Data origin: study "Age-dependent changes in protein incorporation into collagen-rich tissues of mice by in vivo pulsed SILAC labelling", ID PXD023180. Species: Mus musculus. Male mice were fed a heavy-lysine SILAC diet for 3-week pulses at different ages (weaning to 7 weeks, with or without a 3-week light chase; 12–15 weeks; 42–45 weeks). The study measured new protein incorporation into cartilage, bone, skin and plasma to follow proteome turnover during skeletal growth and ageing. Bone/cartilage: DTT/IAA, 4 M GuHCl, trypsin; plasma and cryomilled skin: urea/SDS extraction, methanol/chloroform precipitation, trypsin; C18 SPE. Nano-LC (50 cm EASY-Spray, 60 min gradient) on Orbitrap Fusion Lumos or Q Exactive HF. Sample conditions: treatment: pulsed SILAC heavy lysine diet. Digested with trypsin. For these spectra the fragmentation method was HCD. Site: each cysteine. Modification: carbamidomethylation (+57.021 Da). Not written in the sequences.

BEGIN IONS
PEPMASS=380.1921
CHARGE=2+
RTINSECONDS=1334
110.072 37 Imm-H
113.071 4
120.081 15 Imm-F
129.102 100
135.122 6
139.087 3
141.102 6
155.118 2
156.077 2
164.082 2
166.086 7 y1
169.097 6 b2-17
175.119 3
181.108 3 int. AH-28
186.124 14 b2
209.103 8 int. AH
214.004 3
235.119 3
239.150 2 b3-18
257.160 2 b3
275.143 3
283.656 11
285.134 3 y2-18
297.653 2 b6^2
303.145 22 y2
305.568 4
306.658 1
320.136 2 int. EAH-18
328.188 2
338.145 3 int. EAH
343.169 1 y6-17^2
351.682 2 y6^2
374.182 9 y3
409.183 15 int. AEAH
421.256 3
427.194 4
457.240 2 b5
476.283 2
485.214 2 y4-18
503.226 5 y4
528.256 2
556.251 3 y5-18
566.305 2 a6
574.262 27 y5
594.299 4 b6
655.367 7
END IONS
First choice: GKAEAHF
Conf.: confident
Close rivals: none in contention
Mods: none | Monoisotopic mass: 758.3711 Da | Explained intensity: 54% | Termini: one end was not made by the enzyme | Order taken from the database: none